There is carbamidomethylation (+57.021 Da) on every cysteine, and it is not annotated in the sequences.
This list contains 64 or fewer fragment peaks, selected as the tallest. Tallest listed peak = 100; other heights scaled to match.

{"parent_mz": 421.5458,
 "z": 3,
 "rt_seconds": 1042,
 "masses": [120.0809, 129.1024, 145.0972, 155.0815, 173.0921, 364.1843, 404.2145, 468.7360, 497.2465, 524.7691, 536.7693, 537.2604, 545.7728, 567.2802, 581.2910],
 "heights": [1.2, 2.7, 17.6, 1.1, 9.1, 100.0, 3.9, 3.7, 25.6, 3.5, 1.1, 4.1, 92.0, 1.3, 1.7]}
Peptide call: TAPGESAFRNGR
Certainty: 90%
Runners-up: none
Modifications: none | Elemental formula: C52H83N19O18 | Calculated mass: 1261.6163 Da | Precursor mass error: -0.6 ppm
Peaks accounted for: 404.2145 y7 2+; 468.7360 y8 2+; 497.2465 y9 2+; 545.7728 y10 2+; 364.1843 y10 3+; 581.2910 y11 2+; 173.0921 b2; 536.7693 y10-H2O 2+; 537.2604 y10-NH3 2+; 155.0815 b2-H2O; 145.0972 a2; 120.0809 F immonium

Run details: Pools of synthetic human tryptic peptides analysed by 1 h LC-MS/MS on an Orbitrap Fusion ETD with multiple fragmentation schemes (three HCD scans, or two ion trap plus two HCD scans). Recorded for this sample: run type: standard. Fragmentation was done with HCD. Origin: chemical peptide synthesis.